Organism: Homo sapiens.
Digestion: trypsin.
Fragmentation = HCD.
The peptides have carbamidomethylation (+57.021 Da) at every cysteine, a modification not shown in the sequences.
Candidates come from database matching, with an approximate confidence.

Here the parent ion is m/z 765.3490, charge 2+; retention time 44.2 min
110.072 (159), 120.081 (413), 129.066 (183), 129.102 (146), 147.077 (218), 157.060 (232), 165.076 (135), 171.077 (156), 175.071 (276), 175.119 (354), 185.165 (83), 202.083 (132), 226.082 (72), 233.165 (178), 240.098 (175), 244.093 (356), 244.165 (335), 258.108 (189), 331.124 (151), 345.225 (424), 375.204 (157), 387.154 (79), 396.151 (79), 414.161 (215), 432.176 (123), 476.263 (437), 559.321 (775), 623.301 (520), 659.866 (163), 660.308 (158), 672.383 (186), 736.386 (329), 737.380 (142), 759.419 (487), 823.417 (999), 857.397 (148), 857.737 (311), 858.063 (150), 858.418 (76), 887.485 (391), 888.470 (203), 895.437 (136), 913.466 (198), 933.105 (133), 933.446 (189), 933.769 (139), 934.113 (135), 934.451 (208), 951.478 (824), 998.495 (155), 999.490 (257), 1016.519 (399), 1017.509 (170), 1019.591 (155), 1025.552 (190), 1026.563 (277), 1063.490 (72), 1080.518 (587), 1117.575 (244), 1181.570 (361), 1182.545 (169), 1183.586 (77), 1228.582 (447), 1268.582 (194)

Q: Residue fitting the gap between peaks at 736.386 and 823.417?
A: The observed gap, 87.031, agrees with the residue mass of serine (S), 87.032.

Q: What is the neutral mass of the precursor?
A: Take the m/z, subtract 1.00728, multiply what remains by 2, and you get 1528.683 Da.

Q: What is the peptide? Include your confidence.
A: SSSSTEQSLM(+15.99)MGLR
Chance of being right: 0.90
Other contenders: SSSSTEQSLMM(+15.99)GLR (0.05)

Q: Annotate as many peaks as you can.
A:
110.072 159 ?
120.081 413 ?
129.066 183 ?
129.102 146 ?
147.077 218 a2
157.060 232 b2-H2O
165.076 135 ?
171.077 156 ?
175.071 276 b2
175.119 354 y1
185.165 83 ?
202.083 132 ?
226.082 72 ?
233.165 178 ?
240.098 175 int EQ-H2O
244.093 356 b3-H2O
244.165 335 ?
258.108 189 int EQ
331.124 151 b4-H2O
345.225 424 y3
375.204 157 ?
387.154 79 ?
396.151 79 ?
414.161 215 ?
432.176 123 b5-H2O
476.263 437 y4
559.321 775 ?
623.301 520 y5
659.866 163 ?
660.308 158 ?
672.383 186 y6-CH4SO
736.386 329 y6
737.380 142 ?
759.419 487 y7-CH4SO
823.417 999 y7
857.397 148 ?
857.737 311 ?
858.063 150 ?
858.418 76 ?
887.485 391 ?
888.470 203 ?
895.437 136 ?
913.466 198 ?
933.105 133 ?
933.446 189 ?
933.769 139 ?
934.113 135 ?
934.451 208 y8-NH3
951.478 824 y8
998.495 155 ?
999.490 257 ?
1016.519 399 y9-CH4SO
1017.509 170 ?
1019.591 155 ?
1025.552 190 ?
1026.563 277 ?
1063.490 72 y9-NH3
1080.518 587 y9
1117.575 244 y10-CH4SO
1181.570 361 y10
1182.545 169 ?
1183.586 77 ?
1228.582 447 ?
1268.582 194 y11

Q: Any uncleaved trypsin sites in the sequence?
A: No missed cleavages.

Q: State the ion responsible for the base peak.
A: The ion y7 gives the peak at m/z 823.417; it corresponds to the last 7 residues (SLMMGLR), charge 1+.